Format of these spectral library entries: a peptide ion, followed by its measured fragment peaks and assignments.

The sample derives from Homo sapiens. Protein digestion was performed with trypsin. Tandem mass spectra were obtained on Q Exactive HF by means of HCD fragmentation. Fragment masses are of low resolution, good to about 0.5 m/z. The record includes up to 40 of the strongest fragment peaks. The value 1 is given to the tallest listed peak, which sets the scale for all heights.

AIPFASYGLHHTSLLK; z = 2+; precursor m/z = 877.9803
mz=217.1 | intensity=1.000
mz=245.2 | intensity=0.801
mz=814.5 | intensity=0.493
mz=129.1 | intensity=0.476 | ion=y1-H2O
mz=157.1 | intensity=0.459 | ion=a2
mz=316.2 | intensity=0.436
mz=835.5 | intensity=0.395 | ion=y7
mz=698.4 | intensity=0.359 | ion=y6
mz=1326.7 | intensity=0.356 | ion=y12
mz=147.2 | intensity=0.312 | ion=y1
mz=246.2 | intensity=0.277
mz=1005.6 | intensity=0.274 | ion=y9
mz=1255.6 | intensity=0.243 | ion=y11
mz=590.5 | intensity=0.241
mz=385.2 | intensity=0.237
mz=403.1 | intensity=0.234
mz=609.3 | intensity=0.221
mz=561.3 | intensity=0.219 | ion=y5
mz=244.2 | intensity=0.215
mz=130.2 | intensity=0.214
mz=1327.6 | intensity=0.202 | ion=y12+i
mz=786.5 | intensity=0.202
mz=860.5 | intensity=0.194
mz=708.5 | intensity=0.192
mz=1168.7 | intensity=0.189 | ion=y10
mz=548.3 | intensity=0.189
mz=595.4 | intensity=0.188
mz=317.2 | intensity=0.186
mz=845.6 | intensity=0.183
mz=260.2 | intensity=0.181 | ion=y2
mz=699.5 | intensity=0.180 | ion=y6+i
mz=600.6 | intensity=0.178
mz=992.4 | intensity=0.178
mz=1256.7 | intensity=0.171 | ion=y11+i
mz=846.5 | intensity=0.171
mz=642.4 | intensity=0.170
mz=502.3 | intensity=0.169
mz=175.2 | intensity=0.165
mz=839.4 | intensity=0.165
mz=300.3 | intensity=0.163
Certainty: 99%

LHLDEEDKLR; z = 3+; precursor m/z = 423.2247
mz=251.2 | intensity=1.000 | ion=b2
mz=288.2 | intensity=0.837 | ion=y2
mz=175.1 | intensity=0.768 | ion=y1
mz=416.3 | intensity=0.723 | ion=y3
mz=223.2 | intensity=0.593 | ion=a2
mz=904.4 | intensity=0.466 | ion=y7
mz=531.3 | intensity=0.439 | ion=y4
mz=234.1 | intensity=0.437
mz=660.3 | intensity=0.366 | ion=y5
mz=166.1 | intensity=0.335
mz=129.1 | intensity=0.332
mz=386.2 | intensity=0.328
mz=366.2 | intensity=0.308
mz=417.3 | intensity=0.280 | ion=y3+i
mz=789.4 | intensity=0.279 | ion=y6
mz=905.4 | intensity=0.278 | ion=y7+i
mz=178.1 | intensity=0.256
mz=452.9 | intensity=0.253 | ion=y7^2
mz=321.7 | intensity=0.233
mz=200.2 | intensity=0.214
mz=348.1 | intensity=0.194
mz=532.3 | intensity=0.193 | ion=y4+i
mz=289.2 | intensity=0.193
mz=201.1 | intensity=0.185
mz=252.1 | intensity=0.185
mz=208.8 | intensity=0.177 | ion=y3^2
mz=495.3 | intensity=0.176
mz=229.2 | intensity=0.160
mz=224.2 | intensity=0.160
mz=271.2 | intensity=0.145 | ion=y2-NH3
mz=217.1 | intensity=0.141
mz=385.6 | intensity=0.140 | ion=y9^3
mz=245.1 | intensity=0.137
mz=661.3 | intensity=0.135 | ion=y5+i
mz=257.5 | intensity=0.131
mz=790.4 | intensity=0.129 | ion=y6+i
mz=266.2 | intensity=0.127 | ion=y4^2
mz=399.3 | intensity=0.121 | ion=y3-NH3
mz=183.1 | intensity=0.119 | ion=b3^2
mz=479.2 | intensity=0.118 | ion=b4
Certainty: 99%

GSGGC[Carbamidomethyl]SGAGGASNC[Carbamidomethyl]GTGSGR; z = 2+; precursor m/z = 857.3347
mz=1080.6 | intensity=1.000 | ion=y12
mz=1295.6 | intensity=0.501 | ion=y15
mz=1208.6 | intensity=0.490 | ion=y14
mz=895.5 | intensity=0.392 | ion=y9
mz=1023.5 | intensity=0.316 | ion=y11
mz=276.2 | intensity=0.312
mz=808.3 | intensity=0.308 | ion=y8
mz=694.5 | intensity=0.291 | ion=y7
mz=1209.6 | intensity=0.290 | ion=y14+i
mz=376.4 | intensity=0.277 | ion=y4
mz=534.2 | intensity=0.266 | ion=y6
mz=1081.4 | intensity=0.254 | ion=y12+i
mz=1151.7 | intensity=0.254 | ion=y13
mz=138.2 | intensity=0.217
mz=742.5 | intensity=0.177
mz=1296.5 | intensity=0.159 | ion=y15+i
mz=683.3 | intensity=0.158
mz=966.6 | intensity=0.154 | ion=y10
mz=184.1 | intensity=0.151 | ion=b3-H2O
mz=258.3 | intensity=0.146
mz=427.6 | intensity=0.143
mz=896.5 | intensity=0.142 | ion=y9+i
mz=219.2 | intensity=0.141
mz=791.5 | intensity=0.140 | ion=y8-NH3 or a11
mz=1278.4 | intensity=0.138
mz=401.3 | intensity=0.137 | ion=b5-H2O
mz=671.8 | intensity=0.132
mz=1133.7 | intensity=0.131
mz=460.9 | intensity=0.125
mz=302.1 | intensity=0.124 | ion=y3-NH3
mz=1079.1 | intensity=0.121
mz=240.9 | intensity=0.120
mz=634.3 | intensity=0.120 | ion=b8
mz=835.4 | intensity=0.119
mz=373.9 | intensity=0.116
mz=669.9 | intensity=0.112
mz=839.3 | intensity=0.110
mz=769.7 | intensity=0.109
mz=1152.6 | intensity=0.108 | ion=y13+i
mz=362.2 | intensity=0.107
Certainty: 99%

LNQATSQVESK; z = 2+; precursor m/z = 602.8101
mz=832.4 | intensity=1.000
mz=778.4 | intensity=0.832 | ion=y7
mz=849.5 | intensity=0.738 | ion=y8
mz=242.1 | intensity=0.635
mz=234.2 | intensity=0.600 | ion=y2
mz=171.1 | intensity=0.566
mz=175.1 | intensity=0.525
mz=228.2 | intensity=0.522 | ion=b2
mz=345.2 | intensity=0.499
mz=157.2 | intensity=0.482
mz=129.2 | intensity=0.480 | ion=y1-H2O
mz=216.1 | intensity=0.449
mz=363.2 | intensity=0.445 | ion=y3
mz=462.2 | intensity=0.418 | ion=y4
mz=677.3 | intensity=0.417 | ion=y6
mz=183.1 | intensity=0.407
mz=792.3 | intensity=0.374
mz=745.4 | intensity=0.352
mz=243.1 | intensity=0.344
mz=339.2 | intensity=0.341 | ion=b3-NH3 or y6^2
mz=945.5 | intensity=0.339
mz=356.2 | intensity=0.330 | ion=b3
mz=960.5 | intensity=0.314
mz=357.2 | intensity=0.307
mz=200.1 | intensity=0.296 | ion=a2
mz=502.3 | intensity=0.293
mz=833.4 | intensity=0.289
mz=211.1 | intensity=0.283 | ion=b2-NH3
mz=1021.5 | intensity=0.278
mz=365.2 | intensity=0.276
mz=226.1 | intensity=0.273
mz=584.3 | intensity=0.266
mz=480.3 | intensity=0.265 | ion=y9-H2O^2
mz=1016.5 | intensity=0.265
mz=729.6 | intensity=0.253
mz=147.2 | intensity=0.247 | ion=y1
mz=977.5 | intensity=0.243 | ion=y9
mz=831.4 | intensity=0.235 | ion=y8-H2O
mz=585.3 | intensity=0.232
mz=529.0 | intensity=0.231
Certainty: 99%